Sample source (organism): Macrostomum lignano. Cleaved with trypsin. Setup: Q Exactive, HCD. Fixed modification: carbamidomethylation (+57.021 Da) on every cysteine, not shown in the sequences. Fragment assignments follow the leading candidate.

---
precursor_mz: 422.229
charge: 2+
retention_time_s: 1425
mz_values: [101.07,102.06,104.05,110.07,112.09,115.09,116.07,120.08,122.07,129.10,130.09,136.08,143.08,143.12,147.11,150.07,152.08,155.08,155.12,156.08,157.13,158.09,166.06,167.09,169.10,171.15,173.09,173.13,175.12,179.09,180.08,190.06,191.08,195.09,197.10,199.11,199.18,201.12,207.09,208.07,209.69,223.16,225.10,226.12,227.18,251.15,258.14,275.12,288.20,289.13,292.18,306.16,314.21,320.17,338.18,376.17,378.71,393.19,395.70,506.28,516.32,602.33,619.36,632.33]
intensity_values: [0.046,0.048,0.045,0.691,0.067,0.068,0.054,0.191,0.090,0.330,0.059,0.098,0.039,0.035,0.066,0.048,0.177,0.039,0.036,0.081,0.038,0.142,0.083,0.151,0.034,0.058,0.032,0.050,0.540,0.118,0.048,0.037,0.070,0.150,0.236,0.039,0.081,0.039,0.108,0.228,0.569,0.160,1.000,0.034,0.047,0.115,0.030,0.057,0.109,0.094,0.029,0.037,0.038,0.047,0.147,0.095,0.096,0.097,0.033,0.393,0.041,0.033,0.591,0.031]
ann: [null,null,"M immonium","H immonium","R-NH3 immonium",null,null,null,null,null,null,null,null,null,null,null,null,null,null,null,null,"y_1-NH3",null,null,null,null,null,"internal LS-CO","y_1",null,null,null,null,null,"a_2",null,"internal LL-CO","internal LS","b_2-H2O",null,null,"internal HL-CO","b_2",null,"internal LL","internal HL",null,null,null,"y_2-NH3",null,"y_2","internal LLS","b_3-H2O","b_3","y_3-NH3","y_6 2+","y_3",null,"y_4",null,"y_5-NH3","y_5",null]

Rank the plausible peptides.
SHLLSMR
Reliability: very strong

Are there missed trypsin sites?
None present.

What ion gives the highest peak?
m/z 225.10 = b_2; the first 2 residues (SH), charge 1+.

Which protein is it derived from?
acetyl-CoA C-acyltransferase (BOX15_Mlig020026g3, A0A267DFU4), residues 182 to 188 (other genes whose proteins hold it: 3).